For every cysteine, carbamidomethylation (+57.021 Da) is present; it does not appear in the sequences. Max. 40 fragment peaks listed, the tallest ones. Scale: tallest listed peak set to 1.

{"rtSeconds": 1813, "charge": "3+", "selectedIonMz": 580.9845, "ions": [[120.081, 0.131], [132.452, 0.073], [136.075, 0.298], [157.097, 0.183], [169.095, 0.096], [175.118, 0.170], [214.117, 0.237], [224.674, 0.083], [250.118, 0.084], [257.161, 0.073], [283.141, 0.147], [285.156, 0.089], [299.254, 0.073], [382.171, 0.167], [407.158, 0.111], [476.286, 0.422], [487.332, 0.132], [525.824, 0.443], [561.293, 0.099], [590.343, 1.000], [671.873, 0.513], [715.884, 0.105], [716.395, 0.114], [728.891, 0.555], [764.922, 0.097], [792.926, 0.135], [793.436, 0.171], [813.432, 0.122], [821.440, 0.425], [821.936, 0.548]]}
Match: VGGANYQ(+0.98)VPVEVRPVR, 0.99
Monoisotopic mass: 1739.9319 Da | Cleavages seen: 9 of 15 | Measured neutral mass: 1739.932 Da | Order not shown by the fragments: P9-V15
Peaks accounted for:
175.118 → y1
476.286 → y8²⁺
525.824 → y9²⁺
590.343 → y10²⁺
671.873 → y11²⁺
728.891 → y12²⁺
792.926 → y14²⁺
821.440 → y15²⁺
157.097 → b2
214.117 → b3
285.156 → b4
257.161 → y2-NH3
382.171 → b5-NH3
407.158 → int NYQ(+0.98)
136.075 → Y immonium
821.936 → y15²⁺ M+1

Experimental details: Enzyme: trypsin. Setup: Orbitrap Exploris 480, HCD.